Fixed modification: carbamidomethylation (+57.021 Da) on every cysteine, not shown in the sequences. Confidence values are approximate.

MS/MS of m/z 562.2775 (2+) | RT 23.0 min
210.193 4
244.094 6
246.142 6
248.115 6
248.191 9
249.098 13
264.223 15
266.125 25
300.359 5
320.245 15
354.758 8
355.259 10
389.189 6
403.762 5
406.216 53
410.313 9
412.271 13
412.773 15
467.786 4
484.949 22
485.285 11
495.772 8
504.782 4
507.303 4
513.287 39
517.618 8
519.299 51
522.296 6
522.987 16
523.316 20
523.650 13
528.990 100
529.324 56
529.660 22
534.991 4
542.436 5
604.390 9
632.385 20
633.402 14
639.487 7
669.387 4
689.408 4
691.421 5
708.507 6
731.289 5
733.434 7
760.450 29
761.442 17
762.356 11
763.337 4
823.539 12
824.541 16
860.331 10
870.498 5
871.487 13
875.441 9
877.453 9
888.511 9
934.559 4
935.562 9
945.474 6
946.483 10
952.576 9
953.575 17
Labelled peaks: {"y2": 264.22, "y4": 507.30, "b2": 266.13, "b6": 731.29, "b7": 860.33, "y6-H3PO4": 689.41, "y7-H3PO4": 760.45, "y8-H3PO4": 888.51, "b2-H2O": 248.12, "b2-NH3": 249.10, "b7-H3PO4": 762.36, "b8-H3PO4": 875.44, "prec-H3PO4++": 513.29}
Top candidate: HQAS[+79.9663]INELK[+4.0251] (very high, 99%)
PTMs: phosphorylation on S4 and a SILAC label on K9
Matched intensity: 20%
Bond coverage: 4 of 8
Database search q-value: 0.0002
Taxon: Homo sapiens
Order not shown by the fragments: H1-Q2, A3-I5, L8-K9

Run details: The specimen is from Homo sapiens. SDS/TCEP lysis, SP3 digestion with Lys-C/trypsin, TiO2 then Fe-NTA phosphopeptide enrichment, high-pH C18 fractionation into 12 concatenated fractions; SILAC (light/medium/heavy) analysed on Q Exactive HF-X. Recorded for this sample: strain: Jurkat (CD22BBz CAR clone) co-incubated with NALM6; material: cells; time: 15 min co-incubation; extract: phosphopeptides (TiO2 and Fe-NTA enrichment); fraction: high pH fraction 6. Digestion: trypsin. Peptides were fragmented with HCD and the spectra were recorded on Q Exactive HF-X.